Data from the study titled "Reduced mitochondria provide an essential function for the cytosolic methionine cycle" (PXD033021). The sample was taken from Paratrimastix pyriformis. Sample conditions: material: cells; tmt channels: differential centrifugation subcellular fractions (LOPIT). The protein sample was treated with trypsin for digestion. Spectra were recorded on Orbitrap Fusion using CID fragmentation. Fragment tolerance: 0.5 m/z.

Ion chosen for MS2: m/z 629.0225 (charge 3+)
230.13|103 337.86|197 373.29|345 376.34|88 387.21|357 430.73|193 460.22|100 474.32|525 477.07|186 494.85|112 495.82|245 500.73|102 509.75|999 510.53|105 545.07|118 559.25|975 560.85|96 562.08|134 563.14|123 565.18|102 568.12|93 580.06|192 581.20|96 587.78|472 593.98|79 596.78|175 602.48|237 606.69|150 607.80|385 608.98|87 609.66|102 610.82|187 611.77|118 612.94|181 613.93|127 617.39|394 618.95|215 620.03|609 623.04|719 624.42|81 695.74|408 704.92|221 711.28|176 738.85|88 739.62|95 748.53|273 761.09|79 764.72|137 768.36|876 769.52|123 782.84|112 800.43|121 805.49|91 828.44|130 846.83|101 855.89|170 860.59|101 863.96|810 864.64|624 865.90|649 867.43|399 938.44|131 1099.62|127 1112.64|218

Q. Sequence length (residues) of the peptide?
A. 14 residues long.

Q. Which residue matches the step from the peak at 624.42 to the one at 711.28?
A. They sit 86.86 apart, and that matches serine (S) (residue mass 87.03).

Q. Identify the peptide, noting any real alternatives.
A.
  (tmt)-K(tmt)SVSSAVGSFSSQR	99%

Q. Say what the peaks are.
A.
337.86  b2++
387.21  b3++
460.22  y4-NH3
474.32  b5++
509.75  b6++
559.25  b7++ or a1
587.78  b8++
606.69  y12++
624.42  y5
704.92  b10++
711.28  y6
739.62  b11-H2O++
748.53  b11++
768.36  y7
769.52  y7 M+1
855.89  b13++
860.59  b4
867.43  y8
938.44  y9
1112.64  y11